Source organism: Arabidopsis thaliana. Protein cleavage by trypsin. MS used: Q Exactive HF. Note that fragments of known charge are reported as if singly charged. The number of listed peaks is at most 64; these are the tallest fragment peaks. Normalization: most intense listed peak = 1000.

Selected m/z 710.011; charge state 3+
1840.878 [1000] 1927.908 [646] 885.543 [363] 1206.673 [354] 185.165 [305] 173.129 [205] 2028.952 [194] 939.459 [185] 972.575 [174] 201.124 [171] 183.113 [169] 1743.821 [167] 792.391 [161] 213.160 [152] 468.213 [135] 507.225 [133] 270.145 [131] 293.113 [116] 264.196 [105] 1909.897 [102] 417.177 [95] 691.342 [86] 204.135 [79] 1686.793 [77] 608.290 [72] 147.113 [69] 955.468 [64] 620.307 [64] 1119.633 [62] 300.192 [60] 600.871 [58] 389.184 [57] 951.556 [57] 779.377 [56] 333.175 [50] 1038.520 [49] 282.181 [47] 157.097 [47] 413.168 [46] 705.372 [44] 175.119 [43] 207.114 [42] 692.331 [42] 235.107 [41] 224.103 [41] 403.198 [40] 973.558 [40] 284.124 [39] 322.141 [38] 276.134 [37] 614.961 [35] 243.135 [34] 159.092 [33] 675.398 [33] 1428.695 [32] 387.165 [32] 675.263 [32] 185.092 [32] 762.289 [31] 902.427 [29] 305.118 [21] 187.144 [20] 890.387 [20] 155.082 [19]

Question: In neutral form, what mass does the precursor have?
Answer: (m/z − 1.00728) × 3 = 2127.011 Da.

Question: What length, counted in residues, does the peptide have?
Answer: It contains 19 residues.

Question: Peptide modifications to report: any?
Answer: Yes. The peptide carries the following: propionamide on C16.

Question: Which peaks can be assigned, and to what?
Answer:
mz,ion
147.11,y1
155.08,int(PG)
157.10,int(SP-28)
173.13,a2
183.11,b2-18
185.09,int(SP)
201.12,b2
204.14,y2
270.15,b3-18
284.12,int(PGE)
333.18,y3
413.17,int(PGEE)
417.18,int(IC[+71.0371]E)
507.23,y4
620.31,y5
675.26,int(PGEEFD)
691.34,y6
779.38,y13^2+
792.39,y7
939.46,y8
1038.52,y9
1686.79,y14
1743.82,y15
1840.88,y16
1909.90,y17-18
1927.91,y17
2028.95,y18

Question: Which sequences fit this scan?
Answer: VTSPGEEFDKVFTAIC[+71.0371]EGK (confidence 90%)

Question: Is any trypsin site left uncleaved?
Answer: Missed after K10; count 1.

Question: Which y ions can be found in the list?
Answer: y1, y2, y3, y4, y5, y6, y7, y8, y9, y13, y14, y15, y16, y17 and y18.

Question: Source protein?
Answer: Phenylalanine ammonia-lyase 1 (PAL1, P35510), residues 687 to 705; it is shared, with other genes numbering 1.

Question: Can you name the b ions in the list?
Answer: b2.